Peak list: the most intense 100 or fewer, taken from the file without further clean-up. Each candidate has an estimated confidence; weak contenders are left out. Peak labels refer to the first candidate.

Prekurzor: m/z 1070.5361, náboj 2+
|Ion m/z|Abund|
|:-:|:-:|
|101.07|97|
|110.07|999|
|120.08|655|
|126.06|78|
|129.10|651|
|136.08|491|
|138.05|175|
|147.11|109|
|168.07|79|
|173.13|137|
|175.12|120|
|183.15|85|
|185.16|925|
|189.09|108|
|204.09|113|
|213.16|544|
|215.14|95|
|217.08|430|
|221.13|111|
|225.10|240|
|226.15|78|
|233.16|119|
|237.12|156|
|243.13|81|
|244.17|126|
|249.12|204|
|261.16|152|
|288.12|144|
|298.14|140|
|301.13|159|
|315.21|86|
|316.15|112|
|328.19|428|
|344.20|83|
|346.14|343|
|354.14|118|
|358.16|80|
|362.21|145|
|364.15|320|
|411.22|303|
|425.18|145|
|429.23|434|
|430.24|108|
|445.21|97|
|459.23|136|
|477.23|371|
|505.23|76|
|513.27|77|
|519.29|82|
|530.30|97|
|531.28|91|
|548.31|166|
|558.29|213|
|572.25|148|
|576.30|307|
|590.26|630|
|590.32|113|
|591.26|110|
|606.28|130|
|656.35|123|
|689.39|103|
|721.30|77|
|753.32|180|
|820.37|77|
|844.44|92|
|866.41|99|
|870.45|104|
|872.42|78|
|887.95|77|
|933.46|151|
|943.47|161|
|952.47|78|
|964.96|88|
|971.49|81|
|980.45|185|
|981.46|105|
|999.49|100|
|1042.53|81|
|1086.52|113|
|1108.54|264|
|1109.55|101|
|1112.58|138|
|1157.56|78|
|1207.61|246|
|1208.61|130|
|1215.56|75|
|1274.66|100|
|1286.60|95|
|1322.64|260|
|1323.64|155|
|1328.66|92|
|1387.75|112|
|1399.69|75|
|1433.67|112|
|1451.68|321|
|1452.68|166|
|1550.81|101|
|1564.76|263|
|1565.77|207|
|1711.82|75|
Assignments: y2 +AF 237.12; y5 +HSE 590.26; y6 +Y 753.32; y7 +L 866.41; y8 +N 980.45; y9 +K 1108.54; y10 +V 1207.61; y11 +D 1322.64; y12 +E 1451.68; y13 +L 1564.76; y14 +F 1711.82; b2 +LV 213.16; b3 +D 328.19; b4 +T 429.23; b5 +F 576.30; b6 +L 689.39; b8 +ED 933.46; b11 +VKN 1274.66; b12 +L 1387.75; b13 +Y 1550.81; b14++ +H 844.44; b15++ +S 887.95; b16++ +E 952.47; y5-H2O 572.25; y12-H2O 1433.67; b4-H2O 411.22; b5-H2O 558.29; b16-H2O++ 943.47; a2 185.16; a5 548.31; internal-DT-CO 189.09; internal-LE-CO 215.14; internal-DT 217.08; internal-TF-CO 221.13; internal-HS 225.10; internal-FL-CO 233.16; internal-LE 243.13; internal-TF 249.12; internal-FL 261.16; internal-SEA 288.12; internal-VDT-H2O 298.14; internal-YH 301.13; internal-VDT 316.15; internal-TFL-H2O 344.20; internal-DTF-H2O 346.14; internal-HSE 354.14; internal-LED 358.16; internal-TFL 362.21; internal-DTF 364.15; internal-HSEA 425.18; internal-DTFL 477.23; internal-FLED 505.23; internal-KNLY 519.29; immonium H 110.07; immonium F 120.08; immonium Y 136.08; b4 13C 430.24; y5 13C 591.26; y8 13C 981.46; y9 13C 1109.55; y10 13C 1208.61; y11 13C 1323.64; y12 13C 1452.68; y13 13C 1565.77
Top hit: LVDTFLEDVKNLYHSEAF
Confidence in the match: 0.99
Other candidates: none found
Intensity explained: 78% | Backbone bonds with an ion: 15 of 17 | Taxon: Bos taurus

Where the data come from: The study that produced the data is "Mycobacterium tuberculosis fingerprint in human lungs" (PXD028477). Species listed for the study: Homo sapiens and Mycobacterium tuberculosis H37Rv. The sample was digested using trypsin. What were the spectra measured on? Q Exactive HF-X.